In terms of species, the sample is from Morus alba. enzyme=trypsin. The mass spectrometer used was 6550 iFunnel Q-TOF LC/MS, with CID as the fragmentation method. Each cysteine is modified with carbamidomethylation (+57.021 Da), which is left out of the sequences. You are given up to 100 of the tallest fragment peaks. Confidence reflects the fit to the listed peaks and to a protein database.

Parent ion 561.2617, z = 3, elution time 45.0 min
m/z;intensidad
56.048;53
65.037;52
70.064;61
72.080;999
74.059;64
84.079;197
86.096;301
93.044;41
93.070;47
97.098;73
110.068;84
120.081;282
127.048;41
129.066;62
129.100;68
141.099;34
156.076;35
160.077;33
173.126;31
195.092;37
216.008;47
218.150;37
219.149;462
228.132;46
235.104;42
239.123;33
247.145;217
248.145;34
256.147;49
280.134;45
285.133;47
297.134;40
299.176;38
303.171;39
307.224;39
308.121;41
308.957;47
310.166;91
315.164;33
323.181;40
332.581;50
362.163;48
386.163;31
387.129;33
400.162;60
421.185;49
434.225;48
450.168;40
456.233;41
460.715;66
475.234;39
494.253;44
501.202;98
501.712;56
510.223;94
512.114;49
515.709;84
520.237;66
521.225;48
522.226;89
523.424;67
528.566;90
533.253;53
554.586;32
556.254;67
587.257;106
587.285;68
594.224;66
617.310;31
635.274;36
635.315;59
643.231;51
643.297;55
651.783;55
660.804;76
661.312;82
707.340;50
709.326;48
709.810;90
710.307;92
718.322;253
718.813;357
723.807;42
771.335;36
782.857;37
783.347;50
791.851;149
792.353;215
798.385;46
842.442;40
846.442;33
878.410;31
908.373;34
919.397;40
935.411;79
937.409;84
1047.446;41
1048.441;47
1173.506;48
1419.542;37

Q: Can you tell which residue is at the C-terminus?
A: Lysine [K].

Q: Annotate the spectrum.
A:
72.080,Imm-V
74.059,y1 2+
84.079,Imm-K-NH3
86.096,Imm-L/I
120.081,Imm-F
129.100,y1-H2O
219.149,a2
247.145,b2
285.133,internal FH
400.162,internal DFH
421.185,y3
510.223,y9-NH3 2+
515.709,b9-NH3 2+
522.226,y4
617.310,y5-H2O
635.315,y5
660.804,y11 2+
709.810,y12-NH3 2+
710.307,y12-NH3 2+ 13C
718.322,y12 2+
782.857,y13-H2O 2+
783.347,y13-NH3 2+
791.851,y13 2+
792.353,y13 2+ 13C
878.410,y7
935.411,y8
1047.446,b9
1048.441,b9 13C

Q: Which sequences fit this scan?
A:
- VFDFHTGNEITCNK (very strong)

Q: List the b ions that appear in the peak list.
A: b2 and b9.

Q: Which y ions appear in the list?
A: y1, y3, y4, y5, y7, y8, y11, y12 and y13.

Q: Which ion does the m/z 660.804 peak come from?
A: m/z 660.804 is identified as y11 2+, representing the last 11 residues (FHTGNEITCNK), charge 2+.